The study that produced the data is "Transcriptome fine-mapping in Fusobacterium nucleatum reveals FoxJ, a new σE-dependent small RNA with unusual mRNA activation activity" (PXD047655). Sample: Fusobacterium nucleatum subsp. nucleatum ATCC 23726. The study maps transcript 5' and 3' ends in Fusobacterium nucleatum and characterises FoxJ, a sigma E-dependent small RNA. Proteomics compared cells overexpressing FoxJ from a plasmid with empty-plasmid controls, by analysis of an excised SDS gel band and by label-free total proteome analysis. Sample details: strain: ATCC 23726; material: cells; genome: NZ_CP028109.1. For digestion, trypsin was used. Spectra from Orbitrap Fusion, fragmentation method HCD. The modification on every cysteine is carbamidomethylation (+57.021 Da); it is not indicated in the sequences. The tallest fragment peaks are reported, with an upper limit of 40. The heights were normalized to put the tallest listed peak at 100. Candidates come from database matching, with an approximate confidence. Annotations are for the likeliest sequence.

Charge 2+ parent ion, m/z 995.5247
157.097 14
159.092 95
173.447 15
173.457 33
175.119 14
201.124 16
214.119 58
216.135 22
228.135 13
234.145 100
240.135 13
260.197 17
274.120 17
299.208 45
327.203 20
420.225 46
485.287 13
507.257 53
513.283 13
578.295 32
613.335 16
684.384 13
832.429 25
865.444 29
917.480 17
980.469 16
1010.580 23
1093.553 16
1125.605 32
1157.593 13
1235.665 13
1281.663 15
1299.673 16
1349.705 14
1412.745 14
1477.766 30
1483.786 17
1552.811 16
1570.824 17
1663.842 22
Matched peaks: 234.145 = y2 | 420.225 = y3 | 507.257 = y4 | 578.295 = y5 | 865.444 = y8 | 980.469 = y9 | 1093.553 = y10 | 1235.665 = y11 | 1349.705 = y12 | 1477.766 = y14 | 1663.842 = y15 | 832.429 = y15^2 | 917.480 = y17^2 | 157.097 = b2 | 214.119 = b3 | 327.203 = b4 | 513.283 = b5 | 1010.580 = b10 | 1125.605 = b11 | 1299.673 = b13 | 1412.745 = b14 | 1483.786 = b15 | 1570.824 = b16 | 216.135 = y2-H2O | 1281.663 = b13-H2O | 1552.811 = b16-H2O | 299.208 = a4 | 485.287 = a5 | 201.124 = internal SL | 274.120 = internal SW | 159.092 = immonium W
Candidate: GVGIWGANK[Methyl]IDSSLASWSK 90%
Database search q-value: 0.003
Protein match: Autotransporter domain-containing protein (HMPREF0397_1624, D5REI9)
Residues: 1037-1055
Protein's organism: Fusobacterium nucleatum
Measured neutral mass: 1989.035 Da